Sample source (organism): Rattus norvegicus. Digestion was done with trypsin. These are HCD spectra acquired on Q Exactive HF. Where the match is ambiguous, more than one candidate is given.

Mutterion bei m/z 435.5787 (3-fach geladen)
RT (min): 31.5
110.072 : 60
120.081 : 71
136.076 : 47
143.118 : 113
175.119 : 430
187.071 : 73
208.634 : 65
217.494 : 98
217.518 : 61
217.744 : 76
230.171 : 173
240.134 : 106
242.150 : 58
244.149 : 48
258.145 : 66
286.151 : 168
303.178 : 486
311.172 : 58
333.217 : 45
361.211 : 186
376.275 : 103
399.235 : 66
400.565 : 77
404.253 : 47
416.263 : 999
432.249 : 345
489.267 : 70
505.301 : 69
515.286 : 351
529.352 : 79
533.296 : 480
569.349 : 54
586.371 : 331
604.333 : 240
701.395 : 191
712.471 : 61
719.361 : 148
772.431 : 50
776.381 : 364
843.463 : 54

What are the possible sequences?
(tmt)-SPASM(ox)GIIQR
Assignment confidence: very likely
Lower-ranked matches: none found

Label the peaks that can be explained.
* 175.119 = y1
* 208.634 = y3++
* 230.171 = tag ion
* 242.150 = internal IQ
* 286.151 = y2-NH3
* 303.178 = y2
* 399.235 = y3-NH3
* 416.263 = y3
* 529.352 = y4
* 586.371 = y5
* 719.361 = b5
* 776.381 = b6

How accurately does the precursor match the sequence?
The expected m/z is 435.5780, making the error +1.7 ppm.

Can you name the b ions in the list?
b5 and b6.

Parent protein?
Glycerol-3-phosphate acyltransferase 3 (Gpat3, Q4V8J4), residues 65 to 74 (not unique: other genes encoding it, 1).

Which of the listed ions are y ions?
y1, y2, y3, y4 and y5.